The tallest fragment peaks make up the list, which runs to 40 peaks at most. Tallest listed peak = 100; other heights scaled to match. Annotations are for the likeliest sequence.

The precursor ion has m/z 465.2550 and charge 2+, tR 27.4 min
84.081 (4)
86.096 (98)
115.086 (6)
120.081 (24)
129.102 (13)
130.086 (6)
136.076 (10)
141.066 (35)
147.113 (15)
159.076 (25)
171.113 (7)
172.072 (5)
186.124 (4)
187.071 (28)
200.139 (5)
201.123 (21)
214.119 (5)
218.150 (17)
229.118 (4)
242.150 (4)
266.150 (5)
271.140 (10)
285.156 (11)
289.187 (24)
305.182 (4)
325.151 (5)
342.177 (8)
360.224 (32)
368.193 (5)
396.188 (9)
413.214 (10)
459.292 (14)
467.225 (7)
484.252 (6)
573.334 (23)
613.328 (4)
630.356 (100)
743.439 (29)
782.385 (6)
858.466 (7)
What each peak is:
147.11,y1
218.15,y2
289.19,y3
360.22,y4
459.29,y5
573.33,y6
630.36,y7
743.44,y8
858.47,y9
187.07,b2
129.10,y1-H2O
130.09,y1-NH3
200.14,y2-H2O
201.12,y2-NH3
613.33,y7-NH3
159.08,a2
171.11,internal-LG
172.07,internal-GN
186.12,internal-NV-CO
214.12,internal-NV
229.12,internal-DL
242.15,internal-VAA
271.14,internal-GNV
285.16,internal-LGN
342.18,internal-GNVA
84.08,K-NH3 immonium
86.10,L/I immonium
Assignment: ADLGNVAAAK, 99%
Modifications: none; Elemental formula: C39H68N12O14; Precursor mass error: -2.5 ppm; Share of listed intensity explained: 80%; Bonds covered: 9 of 9; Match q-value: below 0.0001; Observed mass: 928.495 Da

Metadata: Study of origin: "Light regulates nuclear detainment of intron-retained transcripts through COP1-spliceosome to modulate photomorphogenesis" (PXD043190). Organism: Arabidopsis thaliana. Sample details: genotype: DCS2 overexpression (YFP tag); treatment: immunoprecipitation bait DCS2 (YFP tag). Protease for the digest: trypsin. The fragmentation method was HCD, and the measurements were made on Orbitrap Fusion.